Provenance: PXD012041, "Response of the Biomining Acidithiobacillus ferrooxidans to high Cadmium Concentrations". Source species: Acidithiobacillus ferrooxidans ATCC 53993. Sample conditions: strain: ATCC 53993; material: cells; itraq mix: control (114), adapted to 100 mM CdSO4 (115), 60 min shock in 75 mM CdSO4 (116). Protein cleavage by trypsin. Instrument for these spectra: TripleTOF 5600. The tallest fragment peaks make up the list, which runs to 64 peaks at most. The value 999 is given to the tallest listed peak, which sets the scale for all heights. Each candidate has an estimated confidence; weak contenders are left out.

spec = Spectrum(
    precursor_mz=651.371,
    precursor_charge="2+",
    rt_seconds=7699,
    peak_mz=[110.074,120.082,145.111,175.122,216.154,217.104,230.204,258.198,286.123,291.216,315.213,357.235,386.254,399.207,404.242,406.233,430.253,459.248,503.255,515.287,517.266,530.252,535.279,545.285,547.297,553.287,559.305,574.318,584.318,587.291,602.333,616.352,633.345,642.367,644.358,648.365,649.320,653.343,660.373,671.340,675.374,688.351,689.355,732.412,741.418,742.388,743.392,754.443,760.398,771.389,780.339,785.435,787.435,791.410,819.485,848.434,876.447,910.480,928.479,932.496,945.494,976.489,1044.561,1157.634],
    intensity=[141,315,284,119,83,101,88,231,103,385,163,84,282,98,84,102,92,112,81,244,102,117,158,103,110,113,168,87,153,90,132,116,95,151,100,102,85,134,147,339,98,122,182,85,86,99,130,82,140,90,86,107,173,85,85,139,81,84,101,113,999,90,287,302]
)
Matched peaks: 175.122 is y1 +R | 547.297 is y5 | 660.373 is y6 +I | 791.410 is y7 +M | 848.434 is y8 +G | 945.494 is y9 +P | 1044.561 is y10 +V | 258.198 is b1 +(+144.10)-I | 642.367 is b5 | 928.479 is y9-NH3
Plausible peptides:
1. (+144.10)-IVPGMIMGALR, high, 99%
Mods: an iTRAQ 4-plex tag on the N-terminus
Elemental formula: C55[13C]3H104N15[15N]O13S2
Explained intensity: 25%
Protein match: Dihydroxy-acid dehydratase (ilvD, A0A2W1KKA0)
Residues: 122-132
Protein's organism: Acidithiobacillus ferrooxidans
Order taken from the database: M7-L10